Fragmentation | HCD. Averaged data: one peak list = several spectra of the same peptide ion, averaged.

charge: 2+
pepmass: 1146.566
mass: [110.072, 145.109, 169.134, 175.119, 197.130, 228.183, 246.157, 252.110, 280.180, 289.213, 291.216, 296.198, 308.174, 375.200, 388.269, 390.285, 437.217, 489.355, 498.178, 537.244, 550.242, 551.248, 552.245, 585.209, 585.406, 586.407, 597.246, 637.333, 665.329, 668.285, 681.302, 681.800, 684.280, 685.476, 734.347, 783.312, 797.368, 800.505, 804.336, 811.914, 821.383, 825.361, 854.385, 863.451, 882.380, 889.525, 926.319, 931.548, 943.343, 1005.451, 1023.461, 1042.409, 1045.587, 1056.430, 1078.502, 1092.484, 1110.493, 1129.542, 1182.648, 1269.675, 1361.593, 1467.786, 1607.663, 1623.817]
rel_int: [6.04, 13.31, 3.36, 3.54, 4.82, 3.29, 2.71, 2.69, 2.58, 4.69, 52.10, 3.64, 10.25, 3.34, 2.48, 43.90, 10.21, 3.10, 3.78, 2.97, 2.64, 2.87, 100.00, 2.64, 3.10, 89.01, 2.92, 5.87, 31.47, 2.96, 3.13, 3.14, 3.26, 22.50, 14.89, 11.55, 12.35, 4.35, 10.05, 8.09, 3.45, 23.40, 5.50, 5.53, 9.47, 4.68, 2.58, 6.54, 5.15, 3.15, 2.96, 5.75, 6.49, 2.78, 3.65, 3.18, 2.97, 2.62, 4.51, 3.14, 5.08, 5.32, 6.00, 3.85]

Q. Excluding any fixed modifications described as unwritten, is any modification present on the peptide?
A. The answer is yes: an iTRAQ 4-plex tag on the N-terminus, carbamidomethylation on C5 and an iTRAQ 4-plex tag on K17.

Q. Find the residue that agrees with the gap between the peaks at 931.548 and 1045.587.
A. The spacing comes out at 114.039. That corresponds to asparagine (N), residue mass 114.043.

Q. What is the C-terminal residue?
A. K, lysine.

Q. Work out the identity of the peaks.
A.
291.216	y1 +K[iTRAQ4plex]
390.285	y2 +V
489.355	y3 +V
586.407	y4 +P
685.476	y5 +V
800.505	y6 +D
931.548	y7 +M
1045.587	y8 +N
1182.648	y9 +H
1269.675	y10 +S
1467.786	y12 +PT
308.174	b1 +[iTRAQ4plex]-Y
437.217	b2 +E
552.245	b3 +D
665.329	b4 +I
825.361	b5 +C[Carbamidomethyl]
1023.461	b7 +PT
1110.493	b8 +S
1361.593	b10 +HN
681.302	b10++
1607.663	b12 +MD
804.336	b12++
1005.451	b7-H2O
1092.484	b8-H2O
280.180	a1
637.333	a4
797.368	a5
169.134	internal-VP-CO
197.130	internal-VP
252.110	internal-HN
296.198	internal-VPV
498.178	internal-HNMD
537.244	internal-PTSHN
668.285	internal-PTSHNM
110.072	imm. H
145.109	tag ion
681.800	b10++ isotope

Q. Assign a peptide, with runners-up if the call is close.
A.
#1 [iTRAQ4plex]-YEDIC[Carbamidomethyl]PTSHNMDVPVVK[iTRAQ4plex] (confidence 99%)

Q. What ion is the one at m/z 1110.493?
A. Identity of m/z 1110.493: b8 - the first 8 residues (YEDICPTS), charge 1+.

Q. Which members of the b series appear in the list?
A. b1, b2, b3, b4, b5, b7, b8, b10 and b12.

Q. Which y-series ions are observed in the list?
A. y1, y2, y3, y4, y5, y6, y7, y8, y9, y10 and y12.